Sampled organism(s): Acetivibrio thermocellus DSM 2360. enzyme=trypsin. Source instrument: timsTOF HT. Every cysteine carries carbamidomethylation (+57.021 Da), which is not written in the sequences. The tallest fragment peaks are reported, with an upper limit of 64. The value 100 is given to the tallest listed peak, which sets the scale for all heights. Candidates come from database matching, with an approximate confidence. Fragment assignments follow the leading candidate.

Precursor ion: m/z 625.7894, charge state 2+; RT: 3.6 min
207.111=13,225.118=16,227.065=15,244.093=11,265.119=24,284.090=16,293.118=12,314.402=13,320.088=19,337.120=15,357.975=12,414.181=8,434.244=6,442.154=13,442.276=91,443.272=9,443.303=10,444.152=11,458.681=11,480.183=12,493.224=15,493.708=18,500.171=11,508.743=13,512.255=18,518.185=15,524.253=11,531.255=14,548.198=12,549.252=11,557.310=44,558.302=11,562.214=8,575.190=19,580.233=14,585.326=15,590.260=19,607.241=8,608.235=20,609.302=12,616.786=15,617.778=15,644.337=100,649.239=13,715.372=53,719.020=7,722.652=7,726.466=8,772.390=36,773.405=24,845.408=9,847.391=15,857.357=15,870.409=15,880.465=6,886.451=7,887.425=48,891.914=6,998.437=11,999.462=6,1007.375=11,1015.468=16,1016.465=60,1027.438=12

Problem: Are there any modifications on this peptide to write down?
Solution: Yes, the peptide is modified: deamidation on N4.

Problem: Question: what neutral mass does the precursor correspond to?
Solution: Take the m/z, subtract 1.00728, multiply what remains by 2, and you get 1249.564 Da.

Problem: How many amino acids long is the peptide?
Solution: Number of residues: 12.

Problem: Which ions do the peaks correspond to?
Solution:
644.337	y6
442.276	y4
1016.465	y10
715.372	y7
887.425	y9
557.310	y5
772.390	y8
590.260	y11(2+)
518.185	b5-H2O
616.786	parent-H2O(2+)
870.409	y9-NH3
508.743	y10(2+)
207.111	a2
244.093	internal N[+0.9840]GA
998.437	y10-H2O
607.241	b6

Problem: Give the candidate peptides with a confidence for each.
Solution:
1. AYEN[+0.9840]GASDPVAR - 0.99

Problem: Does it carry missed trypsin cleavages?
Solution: It has none.

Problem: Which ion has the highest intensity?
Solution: Assignment for m/z 644.337: y6, i.e. the last 6 residues (SDPVAR), charge 1+.

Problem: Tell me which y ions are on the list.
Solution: y4, y5, y6, y7, y8, y9, y10 and y11.